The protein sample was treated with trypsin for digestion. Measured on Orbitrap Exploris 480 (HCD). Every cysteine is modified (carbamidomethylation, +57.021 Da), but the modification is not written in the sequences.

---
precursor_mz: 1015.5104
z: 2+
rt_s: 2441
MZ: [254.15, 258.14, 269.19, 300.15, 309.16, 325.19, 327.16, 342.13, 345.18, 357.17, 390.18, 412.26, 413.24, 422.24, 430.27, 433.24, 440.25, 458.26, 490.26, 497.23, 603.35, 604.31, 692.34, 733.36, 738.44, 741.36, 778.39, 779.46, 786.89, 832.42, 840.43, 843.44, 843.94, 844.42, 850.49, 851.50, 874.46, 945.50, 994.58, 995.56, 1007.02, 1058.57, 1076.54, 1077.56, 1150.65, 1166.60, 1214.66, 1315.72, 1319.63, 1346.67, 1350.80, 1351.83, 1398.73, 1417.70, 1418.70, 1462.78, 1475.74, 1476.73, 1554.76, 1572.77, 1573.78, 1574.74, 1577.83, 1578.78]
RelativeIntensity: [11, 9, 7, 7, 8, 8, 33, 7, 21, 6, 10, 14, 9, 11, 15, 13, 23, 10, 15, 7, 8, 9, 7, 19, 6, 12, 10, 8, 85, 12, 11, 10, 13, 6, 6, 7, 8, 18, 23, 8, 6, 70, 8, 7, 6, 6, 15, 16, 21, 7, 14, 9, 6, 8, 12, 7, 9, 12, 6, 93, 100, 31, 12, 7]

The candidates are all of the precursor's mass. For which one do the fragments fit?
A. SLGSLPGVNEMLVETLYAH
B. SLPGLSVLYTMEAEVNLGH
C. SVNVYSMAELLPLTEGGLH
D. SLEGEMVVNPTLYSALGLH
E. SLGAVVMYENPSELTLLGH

Best fit: A

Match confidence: 90%
Labelled peaks: 390.18 is y3, 604.31 is y5, 733.36 is y6, 832.42 is y7, 945.50 is y8, 1076.54 is y9, 1319.63 is y11, 1418.70 is y12, 1475.74 is y13, 1572.77 is y14, 786.89 is y14++, 843.44 is y15++, 258.14 is b3, 345.18 is b4, 458.26 is b5, 1554.76 is y14-H2O, 778.39 is y14-NH3++, 327.16 is b4-H2O, 440.25 is b5-H2O, 430.27 is a5, 1007.02 is parent-NH3++, 254.15 is internal-PGV, 843.94 is y15++ isotope, 1573.78 is y14 isotope